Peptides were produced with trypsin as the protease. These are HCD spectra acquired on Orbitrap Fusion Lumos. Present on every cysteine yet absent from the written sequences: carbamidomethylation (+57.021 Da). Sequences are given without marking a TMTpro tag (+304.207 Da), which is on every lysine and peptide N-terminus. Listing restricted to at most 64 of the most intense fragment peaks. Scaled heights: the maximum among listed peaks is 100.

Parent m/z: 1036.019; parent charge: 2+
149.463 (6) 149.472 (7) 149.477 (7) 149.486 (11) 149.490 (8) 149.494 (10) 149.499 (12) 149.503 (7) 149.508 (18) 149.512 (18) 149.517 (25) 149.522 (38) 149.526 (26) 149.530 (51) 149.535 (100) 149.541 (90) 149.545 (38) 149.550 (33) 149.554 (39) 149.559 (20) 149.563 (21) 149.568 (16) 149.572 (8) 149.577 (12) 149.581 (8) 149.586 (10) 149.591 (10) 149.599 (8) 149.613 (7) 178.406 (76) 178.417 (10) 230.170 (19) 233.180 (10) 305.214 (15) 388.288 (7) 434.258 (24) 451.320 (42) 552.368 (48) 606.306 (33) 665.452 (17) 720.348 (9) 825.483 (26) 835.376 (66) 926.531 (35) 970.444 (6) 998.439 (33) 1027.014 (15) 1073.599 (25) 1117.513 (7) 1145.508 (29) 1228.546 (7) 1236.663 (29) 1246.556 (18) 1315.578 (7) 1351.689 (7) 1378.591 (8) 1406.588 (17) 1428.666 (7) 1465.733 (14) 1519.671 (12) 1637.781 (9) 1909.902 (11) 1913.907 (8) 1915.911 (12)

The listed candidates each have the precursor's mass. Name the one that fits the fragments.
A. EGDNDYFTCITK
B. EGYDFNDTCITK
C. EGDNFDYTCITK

A
Count the b and y ions that match: 19 for A, 11 for B and 15 for C.

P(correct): 0.99
Matched peaks: 305.21 [intact tag], 434.26 [b1], 451.32 [y1], 552.37 [y2], 606.31 [b3], 665.45 [y3], 720.35 [b4], 825.48 [y4], 835.38 [b5], 926.53 [y5], 970.44 [a6], 998.44 [b6], 1027.01 [precursor-H2O²⁺], 1073.60 [y6], 1117.51 [a7], 1145.51 [b7], 1228.55 [b8-H2O], 1236.66 [y7], 1246.56 [b8], 1351.69 [y8], 1378.59 [a9], 1406.59 [b9], 1465.73 [y9], 1519.67 [b10], 1637.78 [y11]